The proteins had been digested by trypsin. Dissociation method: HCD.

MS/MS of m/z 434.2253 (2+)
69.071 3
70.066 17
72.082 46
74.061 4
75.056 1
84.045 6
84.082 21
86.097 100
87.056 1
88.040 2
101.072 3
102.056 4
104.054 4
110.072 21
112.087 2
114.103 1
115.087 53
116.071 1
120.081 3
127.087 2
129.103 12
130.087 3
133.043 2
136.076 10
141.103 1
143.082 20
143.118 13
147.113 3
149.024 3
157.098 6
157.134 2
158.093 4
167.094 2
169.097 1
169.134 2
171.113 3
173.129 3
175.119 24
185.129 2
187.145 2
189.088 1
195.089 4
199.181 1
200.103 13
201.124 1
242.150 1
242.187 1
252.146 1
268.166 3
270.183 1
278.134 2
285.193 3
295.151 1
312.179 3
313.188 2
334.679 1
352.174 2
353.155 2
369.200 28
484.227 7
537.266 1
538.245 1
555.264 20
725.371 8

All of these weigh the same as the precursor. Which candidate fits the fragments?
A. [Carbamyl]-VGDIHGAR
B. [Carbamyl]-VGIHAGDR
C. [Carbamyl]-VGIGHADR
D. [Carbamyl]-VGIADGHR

Selected: D, [Carbamyl]-VGIADGHR.

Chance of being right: 0.99
Assignments: 72.082 = imm. V, 86.097 = imm. L/I, 88.040 = imm. D, 110.072 = imm. H, 112.087 = imm. R-NH3, 115.087 = a1+, 143.082 = b1+, 143.118 = internal GI-CO, 157.134 = internal IA-CO, 158.093 = y1-NH3+, 167.094 = internal GH-CO, 171.113 = internal GI, 175.119 = y1+, 185.129 = internal IA, 195.089 = internal GH, 200.103 = b2+, 242.150 = internal GIA, 278.134 = y5++, 285.193 = a3+, 295.151 = y2-NH3+, 312.179 = y2+, 313.188 = b3+, 334.679 = y6++, 352.174 = y3-NH3+, 369.200 = y3+, 484.227 = y4+, 555.264 = y5+, 725.371 = y7+